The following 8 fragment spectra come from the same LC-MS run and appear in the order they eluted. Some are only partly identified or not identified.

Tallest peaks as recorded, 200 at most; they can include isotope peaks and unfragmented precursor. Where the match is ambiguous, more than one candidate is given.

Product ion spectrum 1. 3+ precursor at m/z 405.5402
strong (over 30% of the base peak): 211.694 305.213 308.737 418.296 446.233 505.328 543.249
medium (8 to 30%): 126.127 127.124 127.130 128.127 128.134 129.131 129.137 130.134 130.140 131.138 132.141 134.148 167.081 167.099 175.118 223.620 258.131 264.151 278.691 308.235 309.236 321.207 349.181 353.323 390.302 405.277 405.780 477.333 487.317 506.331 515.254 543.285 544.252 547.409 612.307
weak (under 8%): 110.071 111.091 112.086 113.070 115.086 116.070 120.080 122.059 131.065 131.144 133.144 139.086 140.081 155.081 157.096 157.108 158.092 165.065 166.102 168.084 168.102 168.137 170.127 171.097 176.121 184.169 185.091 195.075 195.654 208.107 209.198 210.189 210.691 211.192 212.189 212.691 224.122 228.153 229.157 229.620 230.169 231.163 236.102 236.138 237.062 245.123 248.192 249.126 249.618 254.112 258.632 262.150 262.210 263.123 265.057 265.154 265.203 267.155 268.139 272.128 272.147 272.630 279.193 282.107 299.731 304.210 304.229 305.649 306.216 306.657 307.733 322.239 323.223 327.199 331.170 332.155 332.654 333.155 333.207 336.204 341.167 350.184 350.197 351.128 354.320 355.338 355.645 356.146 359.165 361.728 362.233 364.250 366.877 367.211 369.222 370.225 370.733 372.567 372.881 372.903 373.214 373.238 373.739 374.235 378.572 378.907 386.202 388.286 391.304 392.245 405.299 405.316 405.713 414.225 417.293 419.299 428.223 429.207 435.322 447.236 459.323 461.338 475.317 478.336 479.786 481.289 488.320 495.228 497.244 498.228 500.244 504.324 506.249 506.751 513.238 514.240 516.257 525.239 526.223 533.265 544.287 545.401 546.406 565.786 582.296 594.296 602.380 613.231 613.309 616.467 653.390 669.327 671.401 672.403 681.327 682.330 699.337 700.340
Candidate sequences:
1. (+304.21)-LSPS(+79.97)PSSR (99%)
Mods: a TMTpro tag on the N-terminus and phosphorylation on S4; Chemical formula: C42[13C]7H85N12[15N]2O19P
Fragment annotation: imm R-NH3 112.086, reporter 126.127, reporter 127.124, reporter 127.130, reporter 128.127, reporter 128.134, reporter 129.131, reporter 129.137, reporter 130.134, reporter 130.140, reporter 131.138, reporter 131.144, reporter 132.141, reporter 133.144, reporter 134.148, y1-H2O 157.108, y1-NH3 158.092, y1 175.118, y1 isotope 176.121, y4++ 223.620, y4++ isotope 224.122, y2-NH3 245.123, y5-H3PO4++ 258.131, y5-H3PO4++ isotope 258.632, y2 262.150, tag ion 305.213, tag ion isotope 306.216, y6-H3PO4++ 306.657, y3-H2O 331.170, y3-NH3 332.155, y3 349.181, y3 isotope 350.184, y6++ 355.645, y6++ isotope 356.146, precursor-H3PO4+++ 372.881, precursor-H3PO4+++ isotope 373.214, a1 390.302, a1 isotope 391.304, b1 418.296, b1 isotope 419.299, y4-H2O 428.223, y4-NH3 429.207, y4 446.233, y4 isotope 447.236, a2 477.333, a2 isotope 478.336, b2-H2O 487.317, b2-H2O isotope 488.320, b2 505.328, b2 isotope 506.331, y5-H3PO4 515.254, y5-H3PO4 isotope 516.257, b3 602.380, y6-H3PO4 612.307, y5 613.231, y6-H3PO4 isotope 613.309, b4-H3PO4 671.401, b4-H3PO4 isotope 672.403, y7-H3PO4 699.337, y7-H3PO4 isotope 700.340

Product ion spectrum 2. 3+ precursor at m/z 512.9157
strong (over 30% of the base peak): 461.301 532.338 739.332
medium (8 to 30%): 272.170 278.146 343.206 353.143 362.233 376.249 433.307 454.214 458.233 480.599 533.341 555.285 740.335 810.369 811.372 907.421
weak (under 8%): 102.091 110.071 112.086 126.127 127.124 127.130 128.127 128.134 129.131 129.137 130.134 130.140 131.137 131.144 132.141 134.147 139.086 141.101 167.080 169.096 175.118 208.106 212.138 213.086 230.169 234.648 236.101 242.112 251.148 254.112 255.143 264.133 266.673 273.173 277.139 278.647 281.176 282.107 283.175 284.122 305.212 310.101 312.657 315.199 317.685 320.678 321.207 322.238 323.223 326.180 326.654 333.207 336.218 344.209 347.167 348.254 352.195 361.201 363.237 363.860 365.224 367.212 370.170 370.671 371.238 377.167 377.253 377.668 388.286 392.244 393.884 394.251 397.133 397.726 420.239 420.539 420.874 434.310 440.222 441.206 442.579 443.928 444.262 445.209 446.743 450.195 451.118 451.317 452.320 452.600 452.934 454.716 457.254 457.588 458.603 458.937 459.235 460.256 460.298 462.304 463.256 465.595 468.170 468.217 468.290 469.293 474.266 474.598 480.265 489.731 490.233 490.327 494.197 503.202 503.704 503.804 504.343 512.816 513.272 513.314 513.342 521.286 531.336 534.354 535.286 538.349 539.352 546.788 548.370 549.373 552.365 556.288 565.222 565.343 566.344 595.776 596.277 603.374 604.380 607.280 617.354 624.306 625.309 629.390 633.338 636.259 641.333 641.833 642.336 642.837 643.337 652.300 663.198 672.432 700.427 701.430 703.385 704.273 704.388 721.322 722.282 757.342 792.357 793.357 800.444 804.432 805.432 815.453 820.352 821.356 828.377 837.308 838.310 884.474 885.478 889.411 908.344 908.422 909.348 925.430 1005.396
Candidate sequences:
1. (+304.21)-GVAPADS(+79.97)PDAPR (99%)
Mods: a TMTpro tag on the N-terminus and phosphorylation on S7; Chemical formula: C56[13C]7H103N16[15N]2O24P
Fragment annotation: imm R-NH3 112.086, reporter 126.127, reporter 127.124, reporter 127.130, reporter 128.127, reporter 128.134, reporter 129.131, reporter 129.137, reporter 130.134, reporter 130.140, reporter 131.137, reporter 131.144, reporter 132.141, reporter 134.147, int. AP-CO 141.101, int. AP 169.096, y1 175.118, int. PD 213.086, y2-NH3 255.143, y2 272.170, y2 isotope 273.173, y5++ 278.146, y5++ isotope 278.647, int. PAD 284.122, tag ion 305.212, y6-H3PO4++ 312.657, y3-NH3 326.180, y3 343.206, y3 isotope 344.209, b1 362.233, b1 isotope 363.237, y7-H3PO4++ 370.170, y7-H3PO4++ isotope 370.671, a2 433.307, a2 isotope 434.310, y4-H2O 440.222, y4-NH3 441.206, int. PADS(+79.97) 451.118, y9-H3PO4++ 454.214, y9-H3PO4++ isotope 454.716, y4 458.233, y4 isotope 459.235, b2 461.301, b2 isotope 462.304, y10-H3PO4++ 489.731, y10-H3PO4++ isotope 490.233, y9-H2O++ 494.197, y9++ 503.202, y9++ isotope 503.704, a3 504.343, b3 532.338, b3 isotope 533.341, y5 555.285, y5 isotope 556.288, y6-H3PO4 624.306, y6-H3PO4 isotope 625.309, b4 629.390, int. PADS(+79.97)PD 663.198, a5 672.432, b5 700.427, b5 isotope 701.430, y6-H2O 704.273, y6 722.282, y7-H3PO4 739.332, y7-H3PO4 isotope 740.335, y8-H3PO4 810.369, y8-H3PO4 isotope 811.372, b6 815.453, y7 837.308, y7 isotope 838.310, b7-H3PO4 884.474, b7-H3PO4 isotope 885.478, y9-H3PO4 907.421, y8 908.344, y9-H3PO4 isotope 908.422, y8 isotope 909.348, y9 1005.396

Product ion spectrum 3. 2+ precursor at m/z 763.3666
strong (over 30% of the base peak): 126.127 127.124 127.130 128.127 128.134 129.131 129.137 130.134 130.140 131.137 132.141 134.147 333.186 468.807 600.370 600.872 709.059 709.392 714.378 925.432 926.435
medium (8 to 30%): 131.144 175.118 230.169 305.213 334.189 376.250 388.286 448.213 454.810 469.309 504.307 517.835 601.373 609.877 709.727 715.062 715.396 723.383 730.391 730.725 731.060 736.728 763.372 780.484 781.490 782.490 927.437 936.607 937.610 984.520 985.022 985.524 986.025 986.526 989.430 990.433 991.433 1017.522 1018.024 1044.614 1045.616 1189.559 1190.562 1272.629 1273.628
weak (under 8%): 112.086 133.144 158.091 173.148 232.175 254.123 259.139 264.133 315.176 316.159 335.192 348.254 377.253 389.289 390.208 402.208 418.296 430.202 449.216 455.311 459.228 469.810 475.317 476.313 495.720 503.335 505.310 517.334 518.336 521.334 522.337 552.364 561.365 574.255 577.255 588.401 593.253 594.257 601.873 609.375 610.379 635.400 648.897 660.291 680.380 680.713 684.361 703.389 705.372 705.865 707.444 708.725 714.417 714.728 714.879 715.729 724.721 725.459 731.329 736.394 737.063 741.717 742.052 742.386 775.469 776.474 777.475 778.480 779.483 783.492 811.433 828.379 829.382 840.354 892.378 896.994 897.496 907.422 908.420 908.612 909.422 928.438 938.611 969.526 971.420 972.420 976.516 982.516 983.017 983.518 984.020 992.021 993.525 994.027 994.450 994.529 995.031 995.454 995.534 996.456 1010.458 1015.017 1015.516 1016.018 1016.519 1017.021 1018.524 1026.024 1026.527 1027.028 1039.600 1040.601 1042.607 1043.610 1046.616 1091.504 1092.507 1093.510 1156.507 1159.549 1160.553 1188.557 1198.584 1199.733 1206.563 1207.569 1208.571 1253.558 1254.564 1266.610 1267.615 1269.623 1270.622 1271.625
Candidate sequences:
1. (+304.21)-LGIHEDS(+79.97)TNR (30%)
2. (+304.21)-LGIHEDST(+79.97)NR (5%)
3. something unlisted (65%)
The doubt is over which residue is modified.
Fragment annotation (first sequence): imm R-NH3 112.086, reporter 126.127, reporter 127.124, reporter 127.130, reporter 128.127, reporter 128.134, reporter 129.131, reporter 129.137, reporter 130.134, reporter 130.140, reporter 131.137, reporter 131.144, reporter 132.141, reporter 133.144, reporter 134.147, y1-NH3 158.091, y1 175.118, tag ion 305.213, y3 390.208, b1 418.296, y4-H3PO4 459.228, b2 475.317, y5-H3PO4 574.255, b3 588.401, b4-H2O 707.444, precursor-H3PO4++ 714.378, precursor-H3PO4++ isotope 714.879, b4 725.459, precursor++ 763.372, y7-H3PO4 840.354, b6 969.526, y9-H3PO4 1010.458

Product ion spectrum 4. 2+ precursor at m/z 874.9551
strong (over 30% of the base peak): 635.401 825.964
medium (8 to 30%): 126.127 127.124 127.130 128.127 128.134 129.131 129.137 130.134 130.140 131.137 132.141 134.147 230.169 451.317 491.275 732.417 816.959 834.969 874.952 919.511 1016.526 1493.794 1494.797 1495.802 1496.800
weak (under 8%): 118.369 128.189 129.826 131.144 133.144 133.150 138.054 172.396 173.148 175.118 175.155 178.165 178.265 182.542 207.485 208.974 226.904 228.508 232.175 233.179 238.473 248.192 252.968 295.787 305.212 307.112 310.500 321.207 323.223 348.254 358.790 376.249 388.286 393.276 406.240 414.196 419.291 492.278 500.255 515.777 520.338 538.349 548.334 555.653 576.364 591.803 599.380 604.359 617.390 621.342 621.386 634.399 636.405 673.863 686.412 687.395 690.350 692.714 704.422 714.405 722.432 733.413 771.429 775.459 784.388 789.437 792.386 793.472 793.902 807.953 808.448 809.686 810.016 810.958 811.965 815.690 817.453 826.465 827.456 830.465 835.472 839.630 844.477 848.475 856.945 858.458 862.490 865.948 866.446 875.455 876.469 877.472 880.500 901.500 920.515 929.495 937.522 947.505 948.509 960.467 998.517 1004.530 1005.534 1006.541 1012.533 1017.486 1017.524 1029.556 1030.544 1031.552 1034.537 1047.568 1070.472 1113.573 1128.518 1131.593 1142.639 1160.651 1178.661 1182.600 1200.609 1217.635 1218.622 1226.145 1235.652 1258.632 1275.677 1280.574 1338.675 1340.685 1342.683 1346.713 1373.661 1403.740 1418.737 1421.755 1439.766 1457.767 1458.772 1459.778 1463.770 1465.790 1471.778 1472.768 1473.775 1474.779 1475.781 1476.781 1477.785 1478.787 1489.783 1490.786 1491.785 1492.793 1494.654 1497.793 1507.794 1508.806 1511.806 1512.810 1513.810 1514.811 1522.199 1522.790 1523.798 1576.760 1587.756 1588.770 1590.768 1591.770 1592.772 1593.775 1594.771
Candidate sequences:
1. (+304.21)-ADLQGSAS(+79.97)PSK(+304.21) (98%)
Mods: a TMTpro tag on the N-terminus, phosphorylation on S8 and a TMTpro tag on K11; Chemical formula: C59[13C]14H124N15[15N]4O27P
Fragment annotation: reporter 126.127, reporter 127.124, reporter 127.130, reporter 128.127, reporter 128.134, reporter 129.131, reporter 129.137, reporter 130.134, reporter 130.140, reporter 131.137, reporter 131.144, reporter 132.141, reporter 133.144, reporter 133.150, reporter 134.147, tag ion 305.212, a1 348.254, b1 376.249, int. DLQG 414.196, y1 451.317, b2 491.275, b2 isotope 492.278, y2-H2O 520.338, y2 538.349, a3 576.364, b3 604.359, y3-H2O 617.390, y3 635.401, y3 isotope 636.405, y4-H3PO4 704.422, b4-H2O 714.405, b4 732.417, b4 isotope 733.413, b5-H2O 771.429, y5-H3PO4 775.459, y4-H2O 784.388, b5 789.437, precursor-H3PO4++ 825.964, precursor-H3PO4++ isotope 826.465, b6-H2O 858.458, y6-H3PO4 862.490, precursor-H2O++ 865.948, precursor-H2O++ isotope 866.446, precursor++ 874.952, precursor++ isotope 875.455, y7-H3PO4 919.511, y7-H3PO4 isotope 920.515, b7-H2O 929.495, b7 947.505, b7 isotope 948.509, y6 960.467, b8-H3PO4 1016.526, y7 1017.486, b8-H3PO4 isotope 1017.524, y8-H3PO4 1047.568, b9-H3PO4 1113.573, y8-NH3 1128.518, y9-H3PO4 1160.651, b10-H3PO4 1200.609, y9 1258.632, y10-H3PO4 1275.677, b10-H2O 1280.574, y10 1373.661

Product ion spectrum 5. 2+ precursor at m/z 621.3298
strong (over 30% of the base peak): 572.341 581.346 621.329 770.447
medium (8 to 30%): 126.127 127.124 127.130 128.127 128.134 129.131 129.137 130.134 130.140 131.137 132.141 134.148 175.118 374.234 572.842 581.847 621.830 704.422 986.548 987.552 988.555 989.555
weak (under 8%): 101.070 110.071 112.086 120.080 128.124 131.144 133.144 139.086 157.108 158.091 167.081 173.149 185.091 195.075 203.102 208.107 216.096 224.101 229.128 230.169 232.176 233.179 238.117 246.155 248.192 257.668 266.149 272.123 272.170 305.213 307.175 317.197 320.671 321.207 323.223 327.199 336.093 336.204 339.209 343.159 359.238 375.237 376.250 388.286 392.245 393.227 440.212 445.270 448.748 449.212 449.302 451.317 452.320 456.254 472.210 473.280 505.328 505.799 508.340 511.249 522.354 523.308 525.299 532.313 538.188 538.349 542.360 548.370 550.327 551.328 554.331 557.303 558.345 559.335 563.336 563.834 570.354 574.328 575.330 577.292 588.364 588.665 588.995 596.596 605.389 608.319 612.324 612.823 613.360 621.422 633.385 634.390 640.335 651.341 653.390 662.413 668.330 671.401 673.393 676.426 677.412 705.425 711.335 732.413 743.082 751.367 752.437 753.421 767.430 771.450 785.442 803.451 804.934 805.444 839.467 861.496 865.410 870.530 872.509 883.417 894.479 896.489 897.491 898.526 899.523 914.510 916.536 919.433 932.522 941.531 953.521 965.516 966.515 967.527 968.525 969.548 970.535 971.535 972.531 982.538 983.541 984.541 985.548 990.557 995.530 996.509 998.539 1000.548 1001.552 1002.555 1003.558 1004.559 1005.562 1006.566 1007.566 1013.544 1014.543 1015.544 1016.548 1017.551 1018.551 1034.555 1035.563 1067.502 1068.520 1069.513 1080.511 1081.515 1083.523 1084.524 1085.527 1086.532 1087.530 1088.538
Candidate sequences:
1. (+304.21)-S(+79.97)PVTNIAR (99%)
Mods: a TMTpro tag on the N-terminus and phosphorylation on S1; Chemical formula: C44[13C]7H90N13[15N]2O18P
Fragment annotation: imm R-NH3 112.086, reporter 126.127, reporter 127.124, reporter 127.130, reporter 128.124, reporter 128.127, reporter 128.134, reporter 129.131, reporter 129.137, reporter 130.134, reporter 130.140, reporter 131.137, reporter 131.144, reporter 132.141, reporter 133.144, reporter 134.148, y1-H2O 157.108, y1-NH3 158.091, y1 175.118, y2-NH3 229.128, y2 246.155, tag ion 305.213, y3 359.238, y4-NH3 456.254, b1 472.210, y4 473.280, int. PVTNI 525.299, y5-NH3 557.303, b3-H3PO4 570.354, precursor-H3PO4++ 572.341, precursor-H3PO4++ isotope 572.842, y5 574.328, y5 isotope 575.330, precursor-H2O++ 612.324, precursor-H2O++ isotope 612.823, precursor++ 621.329, precursor++ isotope 621.830, a3 640.335, b3 668.330, b4-H3PO4 671.401, y6 673.393, b4-H2O 751.367, y7-H2O 752.437, y7-NH3 753.421, y7 770.447, y7 isotope 771.450, b5-H3PO4 785.442, b5-H2O 865.410, b5 883.417, b6-H3PO4 898.526, b6-H3PO4 isotope 899.523, b6 996.509

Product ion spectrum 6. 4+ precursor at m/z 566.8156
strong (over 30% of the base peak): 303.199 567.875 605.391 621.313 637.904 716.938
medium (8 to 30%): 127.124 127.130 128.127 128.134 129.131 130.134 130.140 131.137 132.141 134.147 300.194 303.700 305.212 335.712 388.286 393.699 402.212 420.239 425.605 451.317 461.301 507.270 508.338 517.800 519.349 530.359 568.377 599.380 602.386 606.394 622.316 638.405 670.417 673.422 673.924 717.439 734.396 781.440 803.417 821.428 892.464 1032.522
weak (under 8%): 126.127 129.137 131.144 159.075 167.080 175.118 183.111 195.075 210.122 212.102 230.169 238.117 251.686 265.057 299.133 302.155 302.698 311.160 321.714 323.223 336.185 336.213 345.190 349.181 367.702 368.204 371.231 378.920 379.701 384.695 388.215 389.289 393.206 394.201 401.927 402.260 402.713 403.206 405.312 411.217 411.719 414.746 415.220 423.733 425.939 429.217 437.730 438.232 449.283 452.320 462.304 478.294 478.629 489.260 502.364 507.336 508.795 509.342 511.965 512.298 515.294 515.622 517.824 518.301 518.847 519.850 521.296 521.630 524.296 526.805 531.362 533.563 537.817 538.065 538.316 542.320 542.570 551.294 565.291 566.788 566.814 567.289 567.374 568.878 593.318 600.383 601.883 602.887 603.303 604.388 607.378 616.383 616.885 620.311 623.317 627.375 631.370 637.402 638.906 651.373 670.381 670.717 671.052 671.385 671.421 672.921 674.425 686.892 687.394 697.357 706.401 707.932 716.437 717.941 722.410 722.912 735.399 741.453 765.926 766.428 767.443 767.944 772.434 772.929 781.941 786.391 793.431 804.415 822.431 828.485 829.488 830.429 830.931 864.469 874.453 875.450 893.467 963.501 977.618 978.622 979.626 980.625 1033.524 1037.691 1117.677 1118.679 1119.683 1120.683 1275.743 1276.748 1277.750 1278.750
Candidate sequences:
1. (+304.21)-DSNLSAAS(+79.97)PK(+304.21)PGK(+304.21) (98%)
Mods: a TMTpro tag on the N-terminus, phosphorylation on S8, a TMTpro tag on K10 and a TMTpro tag on K13; Chemical formula: C77[13C]21H166N19[15N]6O32P
Fragment annotation: reporter 126.127, reporter 127.124, reporter 127.130, reporter 128.127, reporter 128.134, reporter 129.131, reporter 129.137, reporter 130.134, reporter 130.140, reporter 131.137, reporter 131.144, reporter 132.141, reporter 134.147, int. SA 159.075, int. S(+79.97)P 265.057, y3++ 303.199, y3++ isotope 303.700, tag ion 305.212, y5+++ 378.920, b1 420.239, y1 451.317, y1 isotope 452.320, b2-H2O 489.260, int. PK(+304.21)-CO 502.364, b2 507.270, y2 508.338, y2 isotope 509.342, y4++ 519.349, y4++ isotope 519.850, int. PK(+304.21) 530.359, int. PK(+304.21) isotope 531.362, precursor-H3PO4++++ 542.320, precursor-H3PO4++++ isotope 542.570, precursor++++ 566.814, a3 593.318, y6-H3PO4++ 602.386, y6-H3PO4++ isotope 602.887, b3-H2O 603.303, y3 605.391, y3 isotope 606.394, b3 621.313, b3 isotope 622.316, b3 2nd isotope 623.317, y7-H3PO4++ 637.904, y7-H3PO4++ isotope 638.405, y7-H3PO4++ 2nd isotope 638.906, y6++ 651.373, y8-H3PO4++ 673.422, y8-H3PO4++ isotope 673.924, y8-H3PO4++ 2nd isotope 674.425, y7++ 686.892, y7++ isotope 687.394, int. S(+79.97)PK(+304.21) 697.357, a4 706.401, y9-H3PO4++ 716.938, y9-H3PO4++ isotope 717.439, y9-H3PO4++ 2nd isotope 717.941, y8++ 722.410, y8++ isotope 722.912, b4 734.396, b4 isotope 735.399, y9++ 765.926, y9++ isotope 766.428, b10-H3PO4++ 781.440, b10-H3PO4++ isotope 781.941, a5 793.431, b5-H2O 803.417, b5-H2O isotope 804.415, b5 821.428, b5 isotope 822.431, b10++ 830.429, b10++ isotope 830.931, a6 864.469, b6-H2O 874.453, b6-H2O isotope 875.450, b6 892.464, b6 isotope 893.467, b7 963.501, b8-H3PO4 1032.522, b8-H3PO4 isotope 1033.524, y4 1037.691

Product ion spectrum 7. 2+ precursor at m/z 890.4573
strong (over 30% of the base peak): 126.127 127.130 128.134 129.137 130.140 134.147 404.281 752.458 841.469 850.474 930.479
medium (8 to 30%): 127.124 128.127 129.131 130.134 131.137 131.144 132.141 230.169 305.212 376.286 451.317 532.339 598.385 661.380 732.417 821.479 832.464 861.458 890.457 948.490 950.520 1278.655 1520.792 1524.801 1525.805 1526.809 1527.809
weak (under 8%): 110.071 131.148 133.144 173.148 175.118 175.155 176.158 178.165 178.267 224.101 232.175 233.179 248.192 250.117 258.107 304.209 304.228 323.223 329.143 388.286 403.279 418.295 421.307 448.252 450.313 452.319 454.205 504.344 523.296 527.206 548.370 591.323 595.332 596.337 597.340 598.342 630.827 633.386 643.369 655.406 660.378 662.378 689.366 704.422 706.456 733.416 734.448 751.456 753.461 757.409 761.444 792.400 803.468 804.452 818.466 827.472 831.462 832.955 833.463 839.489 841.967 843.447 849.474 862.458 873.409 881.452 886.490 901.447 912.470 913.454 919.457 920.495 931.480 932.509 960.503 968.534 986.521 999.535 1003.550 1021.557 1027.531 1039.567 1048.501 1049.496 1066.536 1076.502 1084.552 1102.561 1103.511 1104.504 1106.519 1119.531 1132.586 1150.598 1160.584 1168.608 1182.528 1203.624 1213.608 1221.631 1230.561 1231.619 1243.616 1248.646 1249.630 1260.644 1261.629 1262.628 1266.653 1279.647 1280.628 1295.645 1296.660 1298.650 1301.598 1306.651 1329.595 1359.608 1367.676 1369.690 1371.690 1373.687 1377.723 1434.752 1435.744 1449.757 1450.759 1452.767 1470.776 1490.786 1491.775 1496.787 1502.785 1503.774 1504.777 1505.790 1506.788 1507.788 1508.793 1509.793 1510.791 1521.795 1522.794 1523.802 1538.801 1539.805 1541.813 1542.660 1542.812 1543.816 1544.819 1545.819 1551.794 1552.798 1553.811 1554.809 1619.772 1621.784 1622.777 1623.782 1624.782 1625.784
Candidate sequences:
1. (+304.21)-VQEAES(+79.97)PGFK(+304.21) (99%)
Mods: a TMTpro tag on the N-terminus, phosphorylation on S6 and a TMTpro tag on K10; Chemical formula: C64[13C]14H125N14[15N]4O26P
Fragment annotation: reporter 126.127, reporter 127.124, reporter 127.130, reporter 128.127, reporter 128.134, reporter 129.131, reporter 129.137, reporter 130.134, reporter 130.140, reporter 131.137, reporter 131.144, reporter 131.148, reporter 132.141, reporter 133.144, reporter 134.147, int. QE 258.107, tag ion 305.212, int. QEA 329.143, a1 376.286, b1 404.281, y1 451.317, y1 isotope 452.319, a2 504.344, b2 532.339, y2 598.385, a3 633.386, b3-H2O 643.369, y3 655.406, b3 661.380, b3 isotope 662.378, a4 704.422, b4 732.417, b4 isotope 733.416, y4-H2O 734.448, y4 752.458, y4 isotope 753.461, y5-H3PO4 821.479, a5 833.463, precursor-H3PO4++ 841.469, precursor-H3PO4++ isotope 841.967, b5-H2O 843.447, b5 861.458, b5 isotope 862.458, precursor-H2O++ 881.452, precursor++ 890.457, y5-H2O 901.447, y5 919.457, b6-H3PO4 930.479, b6-H3PO4 isotope 931.480, y6-H3PO4 950.520, y7-H3PO4 1021.557, b7-H3PO4 1027.531, y6 1048.501, y6 isotope 1049.496, b8-H3PO4 1084.552, y7 1119.531, y8-H3PO4 1150.598, b8 1182.528, y8-H2O 1230.561, b9-H3PO4 1231.619, y9-H3PO4 1278.655, a9 1301.598, b9 1329.595, y9-NH3 1359.608

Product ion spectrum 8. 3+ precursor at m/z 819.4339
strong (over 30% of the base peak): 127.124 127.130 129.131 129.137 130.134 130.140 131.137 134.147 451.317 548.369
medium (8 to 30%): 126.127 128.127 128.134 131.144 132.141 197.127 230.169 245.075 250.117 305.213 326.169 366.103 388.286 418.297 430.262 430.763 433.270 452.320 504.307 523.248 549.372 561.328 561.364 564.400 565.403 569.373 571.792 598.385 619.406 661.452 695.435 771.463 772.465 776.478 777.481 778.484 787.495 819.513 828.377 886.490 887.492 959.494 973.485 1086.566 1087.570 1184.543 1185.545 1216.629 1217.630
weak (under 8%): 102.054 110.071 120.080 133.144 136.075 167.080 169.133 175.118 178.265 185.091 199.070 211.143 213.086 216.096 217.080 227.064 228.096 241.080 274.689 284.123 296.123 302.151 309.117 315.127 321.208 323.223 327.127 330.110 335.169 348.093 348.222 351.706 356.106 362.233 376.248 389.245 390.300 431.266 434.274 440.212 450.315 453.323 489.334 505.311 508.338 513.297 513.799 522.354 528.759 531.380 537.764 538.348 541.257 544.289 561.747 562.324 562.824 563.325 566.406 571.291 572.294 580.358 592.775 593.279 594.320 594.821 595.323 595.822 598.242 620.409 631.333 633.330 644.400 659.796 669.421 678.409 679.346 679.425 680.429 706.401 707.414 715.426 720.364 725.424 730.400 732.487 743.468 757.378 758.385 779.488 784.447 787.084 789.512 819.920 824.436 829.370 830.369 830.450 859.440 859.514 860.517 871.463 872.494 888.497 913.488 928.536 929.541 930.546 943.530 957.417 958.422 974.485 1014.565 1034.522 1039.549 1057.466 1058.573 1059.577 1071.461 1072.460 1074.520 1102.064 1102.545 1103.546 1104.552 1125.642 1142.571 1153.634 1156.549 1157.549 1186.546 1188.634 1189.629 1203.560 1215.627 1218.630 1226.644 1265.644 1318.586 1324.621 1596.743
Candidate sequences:
1. (+304.21)-AGS(+79.97)EVENLPVENTLAPK(+304.21) (95%)
Mods: a TMTpro tag on the N-terminus, phosphorylation on S3 and a TMTpro tag on K17; Chemical formula: C92[13C]14H177N22[15N]4O37P
Fragment annotation: imm E 102.054, reporter 126.127, reporter 127.124, reporter 127.130, reporter 128.127, reporter 128.134, reporter 129.131, reporter 129.137, reporter 130.134, reporter 130.140, reporter 131.137, reporter 131.144, reporter 132.141, reporter 133.144, reporter 134.147, y2++ 274.689, tag ion 305.213, int. PVE 326.169, b1 376.248, b2 433.270, b2 isotope 434.274, int. PVEN 440.212, y1 451.317, y1 isotope 452.320, y1 2nd isotope 453.323, int. PVENT 541.257, y2 548.369, y2 isotope 549.372, y3 619.406, y3 isotope 620.409, b4-H3PO4 631.333, b5-H3PO4 730.400, y4 732.487, b5 828.377, b6-H3PO4 859.440, b6 957.417, b6 isotope 958.422, b7-H3PO4 973.485, b7-H3PO4 isotope 974.485, b7 1071.461, b7 isotope 1072.460, b8-H3PO4 1086.566, b8-H3PO4 isotope 1087.570, a8 1156.549, a8 isotope 1157.549, b8 1184.543, b8 isotope 1185.545, b8 2nd isotope 1186.546

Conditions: Conditions of this sample: fraction: 5. Enzyme: trypsin. Method used for fragmentation: HCD.